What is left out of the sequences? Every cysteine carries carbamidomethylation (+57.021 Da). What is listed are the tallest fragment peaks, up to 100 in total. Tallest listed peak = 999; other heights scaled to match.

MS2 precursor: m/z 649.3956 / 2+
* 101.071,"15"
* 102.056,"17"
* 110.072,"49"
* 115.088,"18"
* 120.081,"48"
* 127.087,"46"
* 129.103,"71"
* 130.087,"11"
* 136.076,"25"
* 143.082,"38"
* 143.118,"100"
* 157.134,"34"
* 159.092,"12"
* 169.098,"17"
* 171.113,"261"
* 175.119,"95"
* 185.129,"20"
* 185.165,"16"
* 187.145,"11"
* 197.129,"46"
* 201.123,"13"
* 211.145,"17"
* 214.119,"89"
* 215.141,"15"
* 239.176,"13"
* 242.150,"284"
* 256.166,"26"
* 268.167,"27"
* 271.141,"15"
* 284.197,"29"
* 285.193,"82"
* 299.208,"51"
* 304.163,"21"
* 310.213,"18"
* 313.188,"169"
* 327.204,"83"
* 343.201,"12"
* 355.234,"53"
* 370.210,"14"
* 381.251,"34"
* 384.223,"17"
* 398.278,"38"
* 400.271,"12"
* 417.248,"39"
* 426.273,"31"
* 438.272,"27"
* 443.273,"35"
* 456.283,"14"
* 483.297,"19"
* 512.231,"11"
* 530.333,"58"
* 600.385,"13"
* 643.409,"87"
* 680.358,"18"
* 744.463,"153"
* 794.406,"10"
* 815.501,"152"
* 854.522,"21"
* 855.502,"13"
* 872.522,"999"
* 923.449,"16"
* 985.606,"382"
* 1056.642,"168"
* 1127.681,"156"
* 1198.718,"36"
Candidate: VAAALGATLLLER (confidence 0.99)
Modifications: none; Chemical formula: C58H104N16O17; Calculated mass: 1296.7765 Da; Share of listed intensity explained: 83%; Backbone bonds with an ion: 12 of 12; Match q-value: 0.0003; Protein match: 5'-methylthioadenosine/S-adenosylhomocysteine nucleosidase (mtnN, A0AB37VM59); Residues: 53-65; Protein's organism: Enterobacter cloacae; Measured neutral mass: 1296.777 Da; Order not shown by the fragments: none
Annotated peaks: 102.056 imm E | 115.088 internal AA-CO | 143.082 internal AA | 143.118 a2 | 157.134 internal AL-CO | 171.113 b2 | 175.119 y1 | 185.129 internal AL | 187.145 internal TL-CO | 197.129 internal TL-H2O | 214.119 internal AAA | 215.141 internal TL | 242.150 b3 | 256.166 internal AAL | 285.193 a4 | 304.163 y2 | 313.188 b4 | 327.204 internal AAAL | 343.201 internal LGAT | 398.278 a5 | 417.248 y3 | 426.273 b5 | 483.297 b6 | 530.333 y4 | 643.409 y5 | 744.463 y6 | 815.501 y7 | 855.502 y8-NH3 | 872.522 y8 | 985.606 y9 | 1056.642 y10 | 1127.681 y11 | 1198.718 y12

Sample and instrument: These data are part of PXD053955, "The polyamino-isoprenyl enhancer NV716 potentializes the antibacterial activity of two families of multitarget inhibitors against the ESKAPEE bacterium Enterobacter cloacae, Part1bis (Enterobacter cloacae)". The material is from Enterobacter cloacae. Recorded for this sample: strain: ATCC 23355; material: cell lysate; extract: streptavidin enrichment of click-labelled proteins. Digestion was done with trypsin. The mass spectrometer used for acquisition was Q Exactive Plus. Fragments with a clear isotope pattern were recalculated as singly charged ions.